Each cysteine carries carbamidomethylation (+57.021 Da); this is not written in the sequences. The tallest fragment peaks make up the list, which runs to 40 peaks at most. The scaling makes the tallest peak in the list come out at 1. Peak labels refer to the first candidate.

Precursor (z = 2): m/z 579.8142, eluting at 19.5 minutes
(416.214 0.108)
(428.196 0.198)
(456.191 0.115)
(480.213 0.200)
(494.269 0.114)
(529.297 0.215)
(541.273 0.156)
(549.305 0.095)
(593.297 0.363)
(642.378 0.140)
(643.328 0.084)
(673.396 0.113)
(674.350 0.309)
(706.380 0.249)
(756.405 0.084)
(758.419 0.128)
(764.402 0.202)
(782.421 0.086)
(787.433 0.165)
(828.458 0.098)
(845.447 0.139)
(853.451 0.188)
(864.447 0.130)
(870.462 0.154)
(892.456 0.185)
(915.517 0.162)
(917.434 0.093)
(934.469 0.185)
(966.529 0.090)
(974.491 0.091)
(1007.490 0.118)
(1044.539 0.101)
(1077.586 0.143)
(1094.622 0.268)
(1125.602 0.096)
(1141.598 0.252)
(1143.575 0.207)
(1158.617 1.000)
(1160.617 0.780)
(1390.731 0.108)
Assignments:
1158.617: precursor
764.402: b6
853.451: y7-CH4SO
917.434: y7
966.529: y8-CH4SO
Likeliest peptide: KLM(ox)DFLFTK
Certainty: 0.90
Chemical formula: C55H87N11O14S | Calculated monoisotopic mass: 1157.6155 Da | Precursor error: -1.4 ppm | Share of listed intensity explained: 20% | Bonds covered: 2 of 8 | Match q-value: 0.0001 | Protein match: Sodium-driven chloride bicarbonate exchanger (Slc4a10, Q5DTL9) | Location: 1021-1029 | Measured neutral mass: 1157.614 Da

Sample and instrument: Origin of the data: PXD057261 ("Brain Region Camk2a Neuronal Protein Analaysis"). Taxon: Mus musculus. Conditions of this sample: extract: BONCAT-labelled protein enrichment (DBCO beads). Cleavage enzyme: trypsin. MS/MS acquired on timsTOF Pro.